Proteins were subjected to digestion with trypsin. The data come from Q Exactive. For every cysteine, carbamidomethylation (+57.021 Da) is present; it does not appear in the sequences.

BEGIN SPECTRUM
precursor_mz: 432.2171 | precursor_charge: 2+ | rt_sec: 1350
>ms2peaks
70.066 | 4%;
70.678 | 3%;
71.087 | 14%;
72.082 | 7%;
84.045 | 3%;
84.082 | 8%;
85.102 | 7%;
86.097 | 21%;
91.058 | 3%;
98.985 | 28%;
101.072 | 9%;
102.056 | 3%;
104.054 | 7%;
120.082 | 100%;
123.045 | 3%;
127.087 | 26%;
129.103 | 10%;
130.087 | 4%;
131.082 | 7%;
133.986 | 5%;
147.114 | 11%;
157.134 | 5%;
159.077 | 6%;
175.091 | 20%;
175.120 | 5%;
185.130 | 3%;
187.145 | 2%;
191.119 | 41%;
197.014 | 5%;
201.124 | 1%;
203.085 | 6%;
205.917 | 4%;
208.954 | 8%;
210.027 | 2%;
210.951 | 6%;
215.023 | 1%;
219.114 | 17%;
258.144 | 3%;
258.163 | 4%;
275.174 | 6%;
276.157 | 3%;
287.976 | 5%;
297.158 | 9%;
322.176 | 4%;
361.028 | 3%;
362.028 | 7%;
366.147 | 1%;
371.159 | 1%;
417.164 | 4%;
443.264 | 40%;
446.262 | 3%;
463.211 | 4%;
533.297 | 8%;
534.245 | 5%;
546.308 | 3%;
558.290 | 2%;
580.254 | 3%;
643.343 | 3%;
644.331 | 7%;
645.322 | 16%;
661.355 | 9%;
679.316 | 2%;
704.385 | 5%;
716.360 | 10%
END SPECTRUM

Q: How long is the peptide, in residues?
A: Residues: 8.

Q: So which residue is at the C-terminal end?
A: Lysine (K).

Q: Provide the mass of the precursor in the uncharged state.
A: First m/z − 1.00728, then × 2: 862.420 Da.

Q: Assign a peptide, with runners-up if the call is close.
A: {"FASDPAQK": "99%"}

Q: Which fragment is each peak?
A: 147.11 [y1] | 275.17 [y2] | 443.26 [y4] | 558.29 [y5] | 645.32 [y6] | 716.36 [y7] | 219.11 [b2] | 129.10 [y1-18] | 130.09 [y1-17] | 258.14 [y2-17] | 191.12 [a2] | 131.08 [int(AS-28)] | 159.08 [int(AS)] | 297.16 [int(PAQ)] | 371.16 [int(ASDP)] | 70.07 [immonium P] | 84.05 [immonium Q-17] | 84.08 [immonium K-17] | 101.07 [immonium Q] | 120.08 [immonium F]

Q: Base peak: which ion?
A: The ion immonium F accounts for m/z 120.082: the immonium ion of phenylalanine.

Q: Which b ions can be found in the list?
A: b2.

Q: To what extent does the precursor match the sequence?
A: Calc. m/z 432.2165, error +1.3 ppm.